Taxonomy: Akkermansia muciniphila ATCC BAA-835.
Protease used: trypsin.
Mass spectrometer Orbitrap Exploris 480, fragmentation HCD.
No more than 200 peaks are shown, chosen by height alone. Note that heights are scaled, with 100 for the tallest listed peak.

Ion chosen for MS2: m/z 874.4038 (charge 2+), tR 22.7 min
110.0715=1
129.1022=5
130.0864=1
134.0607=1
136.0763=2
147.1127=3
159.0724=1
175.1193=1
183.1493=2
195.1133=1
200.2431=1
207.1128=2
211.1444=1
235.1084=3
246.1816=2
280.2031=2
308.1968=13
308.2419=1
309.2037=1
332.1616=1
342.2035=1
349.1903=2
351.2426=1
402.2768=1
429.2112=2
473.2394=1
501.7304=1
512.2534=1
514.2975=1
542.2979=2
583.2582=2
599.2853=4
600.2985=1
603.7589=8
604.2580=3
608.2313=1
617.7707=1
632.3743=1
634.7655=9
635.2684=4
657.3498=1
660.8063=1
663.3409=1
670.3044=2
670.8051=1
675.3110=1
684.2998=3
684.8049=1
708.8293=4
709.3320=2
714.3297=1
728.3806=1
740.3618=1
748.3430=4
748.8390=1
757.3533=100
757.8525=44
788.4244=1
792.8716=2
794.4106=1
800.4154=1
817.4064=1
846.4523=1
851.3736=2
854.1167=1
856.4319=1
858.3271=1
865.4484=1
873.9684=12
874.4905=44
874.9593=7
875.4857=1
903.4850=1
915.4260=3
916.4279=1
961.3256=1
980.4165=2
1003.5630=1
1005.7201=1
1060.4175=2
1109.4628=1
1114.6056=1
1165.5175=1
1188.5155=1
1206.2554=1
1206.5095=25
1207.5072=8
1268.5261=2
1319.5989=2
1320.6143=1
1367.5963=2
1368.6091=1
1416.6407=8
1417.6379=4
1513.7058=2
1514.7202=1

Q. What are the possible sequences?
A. YAPPIPEEHDSYCVK
Match probability: 99%

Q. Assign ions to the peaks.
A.
757.3533,y13++
757.8525,y13++ isotope
1206.5095,y10
308.1968,internal-PPI
1416.6407,y12
1207.5072,y10 isotope
603.7589,y10++
129.1022,y1-H2O
599.2853,y5
748.3430,y13-H2O++
708.8293,y12++
1417.6379,y12 isotope
604.2580,y10++ isotope
235.1084,b2
147.1127,y1
136.0763,imm Y
207.1128,a2
1513.7058,y13
1319.5989,y11
246.1816,y2
349.1903,y3
183.1493,internal-PI-CO
542.2979,b5
429.2112,b4
851.3736,y7
980.4165,y8
709.3320,y12++ isotope
792.8716,y14++
195.1133,internal-PP
1514.7202,y13 isotope
130.0864,y1-NH3
110.0715,imm H
748.8390,y13-H2O++ isotope
211.1444,internal-PI
512.2534,y4
608.2313,internal-PEEHD
1109.4628,y9
332.1616,b3

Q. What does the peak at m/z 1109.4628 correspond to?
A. The peak at m/z 1109.4628 belongs to y9, i.e. the last 9 residues (EEHDSYCVK), charge 1+.